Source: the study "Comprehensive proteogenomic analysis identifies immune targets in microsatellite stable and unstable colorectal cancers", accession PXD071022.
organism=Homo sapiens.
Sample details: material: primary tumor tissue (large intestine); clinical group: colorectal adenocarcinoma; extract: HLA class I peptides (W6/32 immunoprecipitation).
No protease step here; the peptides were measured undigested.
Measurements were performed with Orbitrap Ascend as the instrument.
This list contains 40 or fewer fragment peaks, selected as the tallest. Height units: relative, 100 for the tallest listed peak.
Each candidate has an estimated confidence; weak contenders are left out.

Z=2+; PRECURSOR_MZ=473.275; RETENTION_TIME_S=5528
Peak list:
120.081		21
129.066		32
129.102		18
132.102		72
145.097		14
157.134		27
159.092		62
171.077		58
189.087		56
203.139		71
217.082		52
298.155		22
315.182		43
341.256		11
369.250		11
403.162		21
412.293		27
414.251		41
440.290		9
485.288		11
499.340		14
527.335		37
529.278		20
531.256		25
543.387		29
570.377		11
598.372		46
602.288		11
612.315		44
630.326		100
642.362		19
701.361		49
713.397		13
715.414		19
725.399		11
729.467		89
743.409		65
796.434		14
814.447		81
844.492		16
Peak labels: {"y1": 132.102, "y2": 203.139, "y5": 543.387, "y6": 729.467, "y7": 844.492, "b2": 217.082, "b3": 403.162, "b4": 531.256, "b5": 630.326, "b6": 743.409, "b7": 814.447, "b5-H2O": 612.315, "b6-H2O": 725.399, "b7-H2O": 796.434, "a2": 189.087, "a6": 715.414, "internal-WK": 315.182, "internal-KVI": 341.256, "internal-KVIA": 412.293, "internal-WKV": 414.251, "internal-WKVI": 527.335, "internal-DWKV": 529.278, "imm W": 159.092}
First choice: TDWKVIAI, 0.99
Monoisotopic mass: 944.5331 Da
Cleavages seen: 7 of 7
From protein: Inorganic pyrophosphatase (PPA1, Q15181)
Protein positions: 152-159
Organism: Homo sapiens
Neutral mass: 944.535 Da